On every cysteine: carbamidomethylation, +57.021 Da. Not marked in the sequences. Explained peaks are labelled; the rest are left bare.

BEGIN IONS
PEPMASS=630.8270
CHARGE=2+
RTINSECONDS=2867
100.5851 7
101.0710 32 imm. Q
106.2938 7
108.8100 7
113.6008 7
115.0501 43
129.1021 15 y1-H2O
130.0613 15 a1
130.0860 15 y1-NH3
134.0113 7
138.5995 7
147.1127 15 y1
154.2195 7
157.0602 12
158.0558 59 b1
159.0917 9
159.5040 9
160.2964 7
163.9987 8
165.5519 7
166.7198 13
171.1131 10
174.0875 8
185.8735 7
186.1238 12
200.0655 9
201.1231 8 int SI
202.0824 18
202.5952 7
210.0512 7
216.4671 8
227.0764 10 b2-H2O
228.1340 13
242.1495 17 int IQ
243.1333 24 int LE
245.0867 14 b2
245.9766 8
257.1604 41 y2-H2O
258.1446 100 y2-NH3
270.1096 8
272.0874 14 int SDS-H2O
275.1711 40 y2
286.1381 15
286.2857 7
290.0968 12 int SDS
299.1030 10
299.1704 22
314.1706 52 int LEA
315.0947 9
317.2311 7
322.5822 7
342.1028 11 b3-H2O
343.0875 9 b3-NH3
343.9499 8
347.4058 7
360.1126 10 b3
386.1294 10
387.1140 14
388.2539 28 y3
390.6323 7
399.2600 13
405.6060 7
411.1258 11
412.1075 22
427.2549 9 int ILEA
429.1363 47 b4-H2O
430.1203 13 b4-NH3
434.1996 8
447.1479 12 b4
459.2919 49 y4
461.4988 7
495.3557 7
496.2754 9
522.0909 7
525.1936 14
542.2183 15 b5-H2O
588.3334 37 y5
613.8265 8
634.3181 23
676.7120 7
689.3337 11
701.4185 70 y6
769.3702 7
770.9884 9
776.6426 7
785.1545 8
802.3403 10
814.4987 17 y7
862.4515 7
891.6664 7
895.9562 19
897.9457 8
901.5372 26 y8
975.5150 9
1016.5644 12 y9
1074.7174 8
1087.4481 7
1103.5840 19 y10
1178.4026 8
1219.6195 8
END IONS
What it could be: {"(carb)-NSDSILEAIQK": 0.99}
Molecular formula: C52H89N15O21 | Share of listed intensity explained: 56% | Source protein: NADH dehydrogenase [ubiquinone] flavoprotein 2, mitochondrial (NDUFV2, P19404) | Organism: Homo sapiens | Residues whose order the peaks leave open: none

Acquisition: Organism of origin: Homo sapiens. Conditions of this sample: clinical group: histologically normal; time: adult; material: heart; extract: basic reversed-phase peptide fractionation; method: basic reversed-phase fractionation, LTQ Orbitrap Velos; fraction: 02. The peptides result from digestion with trypsin. Fragmentation was done with HCD.